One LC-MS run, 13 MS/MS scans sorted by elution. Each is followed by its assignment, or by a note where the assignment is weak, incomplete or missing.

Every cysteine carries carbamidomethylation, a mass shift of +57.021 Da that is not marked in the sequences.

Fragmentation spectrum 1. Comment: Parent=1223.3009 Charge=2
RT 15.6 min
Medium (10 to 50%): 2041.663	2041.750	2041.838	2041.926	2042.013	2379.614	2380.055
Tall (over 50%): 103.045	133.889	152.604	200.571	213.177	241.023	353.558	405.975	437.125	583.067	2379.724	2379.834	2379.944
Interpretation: not identified

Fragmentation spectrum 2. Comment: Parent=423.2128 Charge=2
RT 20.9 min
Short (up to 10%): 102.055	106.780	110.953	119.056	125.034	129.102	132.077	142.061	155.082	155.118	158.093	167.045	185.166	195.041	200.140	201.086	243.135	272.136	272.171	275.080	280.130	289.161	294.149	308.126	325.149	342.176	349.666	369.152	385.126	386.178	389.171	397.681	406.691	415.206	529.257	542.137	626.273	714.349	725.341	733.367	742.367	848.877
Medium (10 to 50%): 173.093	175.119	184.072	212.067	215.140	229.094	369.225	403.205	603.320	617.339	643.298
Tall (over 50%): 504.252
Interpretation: NNITNNR, 90%
Assignments:
ion	m/z
y1 +R	175.12
y2 +N	289.16
y3 +N	403.21
y4 +T	504.25
y5 +I	617.34
b2 +NN	229.09
b3 +I	342.18
y1-NH3	158.09
y2-NH3	272.14
y3-NH3	386.18
y6-NH3	714.35
b2-NH3	212.07
b3-NH3	325.15
internal IT	215.14

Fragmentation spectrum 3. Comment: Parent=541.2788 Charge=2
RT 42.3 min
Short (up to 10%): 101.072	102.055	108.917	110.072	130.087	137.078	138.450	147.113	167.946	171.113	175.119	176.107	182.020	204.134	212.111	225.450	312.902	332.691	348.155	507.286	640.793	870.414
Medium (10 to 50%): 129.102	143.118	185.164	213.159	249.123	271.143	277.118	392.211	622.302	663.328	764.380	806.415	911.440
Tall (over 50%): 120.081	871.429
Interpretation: VAFTGSTDVGK, 90%
Assignments:
ion	m/z
y1 +K	147.11
y2 +G	204.13
y7	663.33
y8 +T	764.38
y9 +F	911.44
b2 +VA	171.11
y1-H2O	129.10
y1-NH3	130.09
a2	143.12
imm(F)	120.08

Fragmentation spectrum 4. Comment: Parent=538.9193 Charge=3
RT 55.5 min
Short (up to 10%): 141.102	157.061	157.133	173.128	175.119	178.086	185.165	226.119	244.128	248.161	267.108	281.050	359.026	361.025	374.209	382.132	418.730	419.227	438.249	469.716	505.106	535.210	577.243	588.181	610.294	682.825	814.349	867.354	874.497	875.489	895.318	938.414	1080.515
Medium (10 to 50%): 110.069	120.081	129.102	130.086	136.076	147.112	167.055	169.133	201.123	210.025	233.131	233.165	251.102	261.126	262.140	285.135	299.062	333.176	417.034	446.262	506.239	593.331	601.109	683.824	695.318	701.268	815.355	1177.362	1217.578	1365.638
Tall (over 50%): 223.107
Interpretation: unknown

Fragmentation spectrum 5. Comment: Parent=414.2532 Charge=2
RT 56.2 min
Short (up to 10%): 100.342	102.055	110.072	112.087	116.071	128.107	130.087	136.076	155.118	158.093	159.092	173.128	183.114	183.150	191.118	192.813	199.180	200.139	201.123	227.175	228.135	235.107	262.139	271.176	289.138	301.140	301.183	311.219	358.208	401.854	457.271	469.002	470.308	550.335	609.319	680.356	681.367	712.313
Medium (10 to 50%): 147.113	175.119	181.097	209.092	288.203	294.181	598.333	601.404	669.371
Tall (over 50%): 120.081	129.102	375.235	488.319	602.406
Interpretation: EPILSIR, 95%
Assignments:
ion	m/z
y1 +R	175.12
y2 +I	288.20
y3 +S	375.24
y4 +L	488.32
y5 +I	601.40
y1-NH3	158.09
y2-NH3	271.18
y3-NH3	358.21
y4-H2O	470.31
b2-H2O	209.09
a1	102.06
internal LS-CO	173.13
internal LS-H2O	183.11
internal IL-CO	199.18
internal LS	201.12
internal IL	227.18
imm(R-NH3)	112.09

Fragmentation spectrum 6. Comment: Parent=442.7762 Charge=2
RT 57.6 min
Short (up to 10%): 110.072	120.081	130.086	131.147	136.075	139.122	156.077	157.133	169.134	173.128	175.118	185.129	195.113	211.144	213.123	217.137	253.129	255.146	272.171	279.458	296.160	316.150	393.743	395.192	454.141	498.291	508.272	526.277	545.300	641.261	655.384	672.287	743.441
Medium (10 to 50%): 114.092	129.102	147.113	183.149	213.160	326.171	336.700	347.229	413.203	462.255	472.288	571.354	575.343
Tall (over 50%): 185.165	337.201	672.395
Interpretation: VLPIDSLK, 85%; something else, 15%
Assignments:
ion	m/z
y1 +K	147.11
y3 +SL	347.23
y4 +D	462.26
y5 +I	575.34
y6 +P	672.40
y6++	336.70
b2 +VL	213.16
y1-H2O	129.10
y1-NH3	130.09
a2	185.17
internal LP-CO	183.15
internal LP	211.14
internal IDS	316.15
internal PID	326.17
internal PIDS	413.20

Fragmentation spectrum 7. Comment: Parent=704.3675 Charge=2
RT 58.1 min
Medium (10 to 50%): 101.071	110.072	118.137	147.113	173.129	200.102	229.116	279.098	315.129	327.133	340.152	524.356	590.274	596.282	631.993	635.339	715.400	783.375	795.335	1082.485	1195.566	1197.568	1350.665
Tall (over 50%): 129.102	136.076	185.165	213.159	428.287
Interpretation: IVIGNQTCVFEK, 85%; something else, 15%
Assignments:
ion	m/z
y1 +K	147.11
y6	783.38
y9 +GNQ	1082.49
y10 +I	1195.57
b2 +IV	213.16
y1-H2O	129.10
a2	185.17
imm(Q)	101.07

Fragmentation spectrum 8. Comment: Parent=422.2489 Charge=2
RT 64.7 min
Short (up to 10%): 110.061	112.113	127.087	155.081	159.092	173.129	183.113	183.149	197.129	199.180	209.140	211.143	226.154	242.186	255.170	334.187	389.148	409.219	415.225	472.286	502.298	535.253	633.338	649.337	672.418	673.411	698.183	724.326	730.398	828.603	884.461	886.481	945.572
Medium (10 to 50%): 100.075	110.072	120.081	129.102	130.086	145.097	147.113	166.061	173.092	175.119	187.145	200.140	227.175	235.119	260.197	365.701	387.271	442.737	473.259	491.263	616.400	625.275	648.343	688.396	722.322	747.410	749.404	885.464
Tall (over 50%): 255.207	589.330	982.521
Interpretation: no confident match

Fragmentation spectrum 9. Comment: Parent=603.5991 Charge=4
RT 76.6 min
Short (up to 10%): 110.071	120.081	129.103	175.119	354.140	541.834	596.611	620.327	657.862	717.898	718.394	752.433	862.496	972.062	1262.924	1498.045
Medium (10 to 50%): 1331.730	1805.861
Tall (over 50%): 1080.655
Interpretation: KDLNPALLLHTDPREPILSIR, 60%; something else, 40%
Assignments:
ion	m/z
y1 +R	175.12
y9	1080.66
b7	752.43
b12	1331.73
b12-NH3++	657.86
internal HTD	354.14
imm(H)	110.07

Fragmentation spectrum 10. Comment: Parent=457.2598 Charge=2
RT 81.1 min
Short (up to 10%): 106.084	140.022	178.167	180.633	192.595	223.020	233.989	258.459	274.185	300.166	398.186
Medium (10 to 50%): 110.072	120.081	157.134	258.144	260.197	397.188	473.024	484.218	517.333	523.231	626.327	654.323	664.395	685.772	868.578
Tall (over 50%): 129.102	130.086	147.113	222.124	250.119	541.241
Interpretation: (-17.03)-QREEKLK, 35%; something else, 65%
Assignments:
ion	m/z
y1 +K	147.11
y2 +L	260.20
y4 +EK	517.33
b3 +(-17.03)-QRE	397.19
b5 +EK	654.32
y1-H2O	129.10
y1-NH3	130.09
a5	626.33

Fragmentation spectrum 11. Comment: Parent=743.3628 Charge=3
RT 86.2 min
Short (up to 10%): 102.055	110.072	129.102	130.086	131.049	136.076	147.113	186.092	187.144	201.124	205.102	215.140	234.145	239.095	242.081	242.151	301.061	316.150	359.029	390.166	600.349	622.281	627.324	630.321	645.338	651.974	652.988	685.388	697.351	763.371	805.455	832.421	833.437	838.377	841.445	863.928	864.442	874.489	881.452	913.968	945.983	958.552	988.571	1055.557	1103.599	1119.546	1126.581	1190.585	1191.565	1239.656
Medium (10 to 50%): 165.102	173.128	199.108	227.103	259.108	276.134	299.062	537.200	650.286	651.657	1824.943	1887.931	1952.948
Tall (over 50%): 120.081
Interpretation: TPTPRQSGSM(+15.99)VTHQDDVVTR, 25%; NQNNIQSKNQNNQNNIQSK, 10%; something else, 65%
Assignments under the best match:
ion	m/z
y7	832.42
y15++	838.38
b2 +TP	199.11
b18	1952.95
imm(H)	110.07

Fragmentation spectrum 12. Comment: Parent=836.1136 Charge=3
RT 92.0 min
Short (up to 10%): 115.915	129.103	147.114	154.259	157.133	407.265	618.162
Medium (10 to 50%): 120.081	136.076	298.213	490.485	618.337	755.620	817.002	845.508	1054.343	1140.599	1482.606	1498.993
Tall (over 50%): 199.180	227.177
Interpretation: unknown

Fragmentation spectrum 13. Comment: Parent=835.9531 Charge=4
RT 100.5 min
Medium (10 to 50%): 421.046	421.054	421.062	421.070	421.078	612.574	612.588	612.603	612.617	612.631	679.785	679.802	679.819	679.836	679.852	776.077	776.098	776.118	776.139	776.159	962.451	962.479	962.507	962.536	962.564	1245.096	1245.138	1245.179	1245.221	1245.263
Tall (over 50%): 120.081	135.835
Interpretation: no peptide assigned

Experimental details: Sample: Drosophila melanogaster. Conditions of this sample: strain: w1118; material: sperm from seminal vesicles; time: 7 days old; medium: cornmeal medium. Protease: trypsin. Mass spectrometer: Q Exactive.